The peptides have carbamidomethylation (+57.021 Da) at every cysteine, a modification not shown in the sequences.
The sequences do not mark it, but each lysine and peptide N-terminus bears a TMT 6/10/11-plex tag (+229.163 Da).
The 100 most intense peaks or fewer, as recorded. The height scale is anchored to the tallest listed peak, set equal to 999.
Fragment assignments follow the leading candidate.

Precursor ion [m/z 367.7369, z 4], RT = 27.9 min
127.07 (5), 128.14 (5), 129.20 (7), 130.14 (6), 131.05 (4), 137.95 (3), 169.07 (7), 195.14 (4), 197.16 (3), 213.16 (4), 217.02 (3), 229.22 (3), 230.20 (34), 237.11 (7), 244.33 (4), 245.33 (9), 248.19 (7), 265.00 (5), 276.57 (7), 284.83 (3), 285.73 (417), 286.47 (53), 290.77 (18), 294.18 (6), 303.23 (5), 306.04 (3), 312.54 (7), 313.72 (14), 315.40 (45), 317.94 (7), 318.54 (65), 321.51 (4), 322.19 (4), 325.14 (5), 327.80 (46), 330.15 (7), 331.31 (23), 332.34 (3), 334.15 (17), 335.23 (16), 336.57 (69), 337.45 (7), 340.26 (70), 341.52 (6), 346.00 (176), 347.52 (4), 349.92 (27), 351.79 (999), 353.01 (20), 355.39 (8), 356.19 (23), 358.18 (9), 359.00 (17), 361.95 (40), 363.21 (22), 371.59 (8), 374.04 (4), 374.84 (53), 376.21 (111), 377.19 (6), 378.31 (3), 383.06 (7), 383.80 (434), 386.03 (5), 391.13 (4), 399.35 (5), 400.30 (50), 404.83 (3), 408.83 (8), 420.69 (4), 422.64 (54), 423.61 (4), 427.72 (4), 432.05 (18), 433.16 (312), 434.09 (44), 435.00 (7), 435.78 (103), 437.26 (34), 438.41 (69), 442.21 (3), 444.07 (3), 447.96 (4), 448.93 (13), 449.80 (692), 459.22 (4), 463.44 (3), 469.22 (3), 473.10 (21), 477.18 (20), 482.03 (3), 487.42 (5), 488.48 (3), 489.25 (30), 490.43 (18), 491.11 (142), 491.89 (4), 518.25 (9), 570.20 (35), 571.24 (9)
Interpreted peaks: 351.79 b2++, 449.80 b4++, 383.80 y5++, 285.73 y3++, 433.16 y2+, 346.00 b5+++, 376.21 y1+, 434.09 y2+ 13C, 570.20 y3+, 571.24 y3+ 13C, 377.19 y1+ 13C
Leading candidate: KDPVHGK
ID confidence: firm, 99%
Calculated monoisotopic mass: 1466.9178 Da; Matched intensity: 68%; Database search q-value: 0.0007; Protein: BTB/POZ domain-containing protein 8 (Btbd8, D3YUB6); Protein positions: 663-669; Organism: Mus musculus; Observed mass: 1466.918 Da; Residues the ladder does not order: K1-D2, P3-V4

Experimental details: The sample derives from Mus musculus. Digested with trypsin. Dissociation method: CID. Fragments were measured at unit resolution, so match them within 0.5 m/z.